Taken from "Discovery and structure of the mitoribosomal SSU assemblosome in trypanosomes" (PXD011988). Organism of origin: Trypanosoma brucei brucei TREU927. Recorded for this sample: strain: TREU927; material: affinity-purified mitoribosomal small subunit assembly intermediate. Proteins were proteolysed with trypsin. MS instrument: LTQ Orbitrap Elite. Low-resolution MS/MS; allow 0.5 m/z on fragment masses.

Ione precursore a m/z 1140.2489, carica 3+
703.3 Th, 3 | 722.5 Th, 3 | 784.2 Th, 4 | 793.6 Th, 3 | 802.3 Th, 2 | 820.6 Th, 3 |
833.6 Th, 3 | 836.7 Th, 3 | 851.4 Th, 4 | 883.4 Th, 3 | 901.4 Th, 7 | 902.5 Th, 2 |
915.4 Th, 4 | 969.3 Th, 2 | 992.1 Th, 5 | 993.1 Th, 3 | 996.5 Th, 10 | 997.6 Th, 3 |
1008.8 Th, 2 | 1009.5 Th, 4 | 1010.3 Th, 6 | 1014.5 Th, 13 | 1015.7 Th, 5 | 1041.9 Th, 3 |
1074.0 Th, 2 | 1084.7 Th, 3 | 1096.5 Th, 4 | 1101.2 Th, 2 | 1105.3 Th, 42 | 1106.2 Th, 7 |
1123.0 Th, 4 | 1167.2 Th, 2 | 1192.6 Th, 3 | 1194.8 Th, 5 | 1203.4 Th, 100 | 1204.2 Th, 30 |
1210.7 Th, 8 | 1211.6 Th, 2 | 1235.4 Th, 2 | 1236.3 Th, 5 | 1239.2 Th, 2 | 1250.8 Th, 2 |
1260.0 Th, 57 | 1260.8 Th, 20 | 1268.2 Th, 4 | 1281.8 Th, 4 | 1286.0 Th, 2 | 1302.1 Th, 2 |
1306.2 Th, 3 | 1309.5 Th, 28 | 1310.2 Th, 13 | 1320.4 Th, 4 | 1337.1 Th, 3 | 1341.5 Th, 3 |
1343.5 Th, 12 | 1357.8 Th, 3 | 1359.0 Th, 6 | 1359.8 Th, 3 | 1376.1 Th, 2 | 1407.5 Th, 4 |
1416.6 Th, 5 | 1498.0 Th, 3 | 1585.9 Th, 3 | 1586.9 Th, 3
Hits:
- YTC[+57.0215]YDVVLPVPGAGVELPDNHTADLYVVTLK: strong
Chemical formula: C156H240N36O48S | Theoretical neutral mass: 3417.7166 Da | Share of listed intensity explained: 60% | Backbone bonds with an ion: 10 of 30 | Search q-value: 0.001 | Precursor neutral mass: 3417.725 Da
Peak annotations:
1203.4  y23++
1260.0  y24++ or y11+
1105.3  y21++
1309.5  y25++
1014.5  b8+
996.5  b8-H2O+
1210.7  b10+
901.4  b7+
1359.0  y26++
1416.6  y27++
1015.7  b8+ 13C
1586.9  y14+ 13C
1585.9  y14+
997.6  b8-H2O+ 13C
703.3  b5+
722.5  y6+
1498.0  y28++
1192.6  b10-H2O+
1211.6  b10+ 13C
802.3  b6+
902.5  b7+ 13C
1235.4  b23++